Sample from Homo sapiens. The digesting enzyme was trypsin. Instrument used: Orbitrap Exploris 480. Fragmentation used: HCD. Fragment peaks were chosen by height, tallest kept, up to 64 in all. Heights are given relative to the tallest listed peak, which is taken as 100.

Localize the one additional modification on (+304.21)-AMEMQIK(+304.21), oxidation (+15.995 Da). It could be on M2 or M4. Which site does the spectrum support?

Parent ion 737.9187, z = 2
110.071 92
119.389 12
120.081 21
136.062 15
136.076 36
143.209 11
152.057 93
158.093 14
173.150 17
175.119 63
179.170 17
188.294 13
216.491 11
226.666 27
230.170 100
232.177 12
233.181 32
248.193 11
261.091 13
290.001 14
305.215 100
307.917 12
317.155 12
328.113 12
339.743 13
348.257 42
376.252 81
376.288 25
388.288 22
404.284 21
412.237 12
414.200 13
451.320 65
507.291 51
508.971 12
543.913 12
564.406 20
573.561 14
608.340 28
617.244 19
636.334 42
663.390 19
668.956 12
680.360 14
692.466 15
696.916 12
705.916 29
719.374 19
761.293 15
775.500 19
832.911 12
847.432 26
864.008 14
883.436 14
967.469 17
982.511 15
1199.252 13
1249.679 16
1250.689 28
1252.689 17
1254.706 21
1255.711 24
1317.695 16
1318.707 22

The site is M4, and the peptide is written (+304.21)-AMEM(+15.99)QIK(+304.21). The ion evidence from b2 at 507.291 and b3 at 636.334 matches a modified M4 and not a modification on M2.

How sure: 0.99
Fragment assignments:
mz,ion
305.215,tag ion
348.257,a1
376.252,b1
451.320,y1
507.291,b2
564.406,y2
608.340,a3
636.334,b3
692.466,y3
705.916,parent-CH4SO++
719.374,b4-CH4SO
775.500,y4-CH4SO
847.432,b5-CH4SO